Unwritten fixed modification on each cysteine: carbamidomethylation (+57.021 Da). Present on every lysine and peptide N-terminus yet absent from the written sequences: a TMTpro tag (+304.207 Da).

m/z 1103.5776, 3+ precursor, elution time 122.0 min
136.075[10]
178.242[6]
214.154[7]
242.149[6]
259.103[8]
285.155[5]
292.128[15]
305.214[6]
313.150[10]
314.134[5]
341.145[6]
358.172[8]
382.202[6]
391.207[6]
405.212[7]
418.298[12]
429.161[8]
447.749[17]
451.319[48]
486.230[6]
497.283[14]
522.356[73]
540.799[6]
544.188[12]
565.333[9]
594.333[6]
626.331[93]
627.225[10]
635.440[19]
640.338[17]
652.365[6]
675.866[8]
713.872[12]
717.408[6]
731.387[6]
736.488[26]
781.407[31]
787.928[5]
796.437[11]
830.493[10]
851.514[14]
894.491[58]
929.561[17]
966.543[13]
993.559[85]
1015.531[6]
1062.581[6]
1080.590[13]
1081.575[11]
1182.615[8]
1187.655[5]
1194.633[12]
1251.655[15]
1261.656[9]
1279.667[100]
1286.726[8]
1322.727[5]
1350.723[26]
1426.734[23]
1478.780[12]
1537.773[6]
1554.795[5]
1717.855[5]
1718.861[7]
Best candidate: LM[Oxidation]SELVSNGVQIYQFPTDDDTIAK 0.99
Molecular formula: C134[13C]14H236N30[15N]4O48S
Calculated monoisotopic mass: 3307.7143 Da
Precursor mass error: -1.0 ppm
Intensity explained: 79%
Bond coverage: 23 of 23
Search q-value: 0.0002
Measured neutral mass: 3307.711 Da
Peak assignments:
y(1): 451.319
y(2): 522.356
y(3): 635.440
y(4): 736.488
y(5): 851.514
y(6): 966.543
y(7): 1081.575
y(8): 1182.615
y(9): 1279.667
y(9)^2: 640.338
y(10): 1426.734
y(10)^2: 713.872
y(11): 1554.795
y(12): 1717.855
b(1): 418.298
b(2): 565.333
b(3): 652.365
b(4): 781.407
b(5): 894.491
b(6): 993.559
b(7): 1080.590
b(8): 1194.633
b(9): 1251.655
b(10): 1350.723
b(11): 1478.780
y(9)-18: 1261.656
y(11)-17: 1537.773
b(4)-64: 717.408
b(5)-64: 830.493
b(6)-64: 929.561
b(7)-18: 1062.581
b(9)-64: 1187.655
b(10)-64: 1286.726
a(10): 1322.727
internal QI-28: 214.154
internal QI: 242.149
internal SNG: 259.103
internal GVQ: 285.155
internal YQ: 292.128
internal PTD: 314.134
internal VSNG: 358.172
internal QIY: 405.212
internal PTDD: 429.161
internal PTDDD: 544.188
imm. Y: 136.075
whole tag: 305.214
y(12) M+1: 1718.861

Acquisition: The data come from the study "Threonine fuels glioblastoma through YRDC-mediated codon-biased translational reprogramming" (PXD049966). In terms of species, the sample is from Homo sapiens. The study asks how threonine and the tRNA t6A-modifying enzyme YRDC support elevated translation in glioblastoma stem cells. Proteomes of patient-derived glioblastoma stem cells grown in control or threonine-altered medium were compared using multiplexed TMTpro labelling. Cell pellets lysed in NP-40 buffer with protease and phosphatase inhibitors; 50 µg protein trypsin-digested, TMTpro labelled, fractionated, and analysed on an Orbitrap Fusion Lumos with MS2 acquisition. Digestion was done with trypsin. Run on Orbitrap Fusion Lumos, fragmented with HCD.